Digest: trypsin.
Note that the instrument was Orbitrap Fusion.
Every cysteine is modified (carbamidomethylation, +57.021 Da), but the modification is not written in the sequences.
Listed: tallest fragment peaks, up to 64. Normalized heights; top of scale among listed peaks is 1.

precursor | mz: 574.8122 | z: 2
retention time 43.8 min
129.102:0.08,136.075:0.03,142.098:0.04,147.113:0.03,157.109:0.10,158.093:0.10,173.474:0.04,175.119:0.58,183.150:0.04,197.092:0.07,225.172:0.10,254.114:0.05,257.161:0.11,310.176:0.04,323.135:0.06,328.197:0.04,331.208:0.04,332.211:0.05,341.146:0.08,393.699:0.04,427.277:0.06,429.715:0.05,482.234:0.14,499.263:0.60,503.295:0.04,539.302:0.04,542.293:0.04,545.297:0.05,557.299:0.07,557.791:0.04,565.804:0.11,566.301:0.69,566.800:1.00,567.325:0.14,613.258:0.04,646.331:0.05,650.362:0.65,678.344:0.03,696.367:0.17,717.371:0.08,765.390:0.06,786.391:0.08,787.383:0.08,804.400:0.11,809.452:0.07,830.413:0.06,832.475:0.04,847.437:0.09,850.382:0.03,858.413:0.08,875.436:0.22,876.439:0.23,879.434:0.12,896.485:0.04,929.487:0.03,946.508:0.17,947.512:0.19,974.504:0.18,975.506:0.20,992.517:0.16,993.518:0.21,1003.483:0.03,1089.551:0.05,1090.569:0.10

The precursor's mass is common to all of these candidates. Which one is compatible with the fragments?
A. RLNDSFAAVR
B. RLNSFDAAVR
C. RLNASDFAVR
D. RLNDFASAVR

Answer: D, RLNDFASAVR. b and y ions with a match: 9 for A, 8 for B, 7 for C and 12 for D.

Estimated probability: 99%
Assigned peaks:
- y1, 175.119
- y5, 503.295
- y6, 650.362
- y7, 765.390
- y8, 879.434
- y9, 992.517
- b4, 499.263
- b5, 646.331
- b6, 717.371
- b7, 804.400
- b8, 875.436
- b9, 974.504
- y1-18, 157.109
- y1-17, 158.093
- y2-17, 257.161
- y3-17, 328.197
- b4-17, 482.234
- b7-18, 786.391
- b7-18^2, 393.699
- b8-17, 858.413
- a8, 847.437
- a9, 946.508
- precursor-18^2, 565.804
- precursor-17^2, 566.301
- b8 M+1, 876.439
- a9 M+1, 947.512
- b9 M+1, 975.506